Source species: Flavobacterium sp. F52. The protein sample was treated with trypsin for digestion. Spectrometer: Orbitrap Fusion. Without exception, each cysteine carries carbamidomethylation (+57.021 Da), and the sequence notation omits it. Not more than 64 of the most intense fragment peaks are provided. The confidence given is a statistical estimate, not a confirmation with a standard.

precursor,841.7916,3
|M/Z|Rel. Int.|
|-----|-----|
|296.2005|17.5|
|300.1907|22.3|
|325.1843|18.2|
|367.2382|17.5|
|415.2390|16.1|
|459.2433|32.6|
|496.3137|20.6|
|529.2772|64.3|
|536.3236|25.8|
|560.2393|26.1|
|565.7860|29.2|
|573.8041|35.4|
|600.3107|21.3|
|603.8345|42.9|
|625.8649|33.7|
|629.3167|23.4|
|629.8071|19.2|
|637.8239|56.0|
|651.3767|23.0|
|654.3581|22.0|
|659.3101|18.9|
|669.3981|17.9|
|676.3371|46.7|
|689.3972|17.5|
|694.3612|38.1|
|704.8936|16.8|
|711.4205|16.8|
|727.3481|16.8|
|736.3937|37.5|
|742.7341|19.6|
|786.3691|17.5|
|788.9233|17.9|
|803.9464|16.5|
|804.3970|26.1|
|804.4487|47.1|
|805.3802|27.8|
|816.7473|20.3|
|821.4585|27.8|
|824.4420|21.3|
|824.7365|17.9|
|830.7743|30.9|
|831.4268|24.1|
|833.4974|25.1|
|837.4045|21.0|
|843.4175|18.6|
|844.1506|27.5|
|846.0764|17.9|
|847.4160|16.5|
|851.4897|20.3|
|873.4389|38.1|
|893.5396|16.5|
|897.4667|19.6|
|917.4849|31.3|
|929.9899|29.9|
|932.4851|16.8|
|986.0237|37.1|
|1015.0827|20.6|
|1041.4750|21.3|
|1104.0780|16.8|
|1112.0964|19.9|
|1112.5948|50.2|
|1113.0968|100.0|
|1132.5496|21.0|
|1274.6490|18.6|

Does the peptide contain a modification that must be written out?
No.

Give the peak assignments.
- y5, 529.2772
- y6, 676.3371
- y7, 804.3970
- y8, 917.4849
- y8^2, 459.2433
- y10^2, 573.8041
- y11, 1274.6490
- y11^2, 637.8239
- y12^2, 694.3612
- y17^2, 986.0237
- y20^2, 1112.5948
- b3, 300.1907
- b5, 496.3137
- b9, 893.5396
- y6-NH3, 659.3101
- y11-NH3^2, 629.3167
- y20-NH3^2, 1104.0780
- y20^2 iso1, 1113.0968

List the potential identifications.
LSVPVGLINGWIQQTLQFNNPGK
Chance of being right: 99%
Other contenders: none

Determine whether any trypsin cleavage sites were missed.
Missed cleavages: none.

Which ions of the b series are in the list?
b3, b5 and b9.

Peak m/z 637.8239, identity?
The peak at m/z 637.8239 is y11^2: the last 11 residues (QQTLQFNNPGK), charge 2+.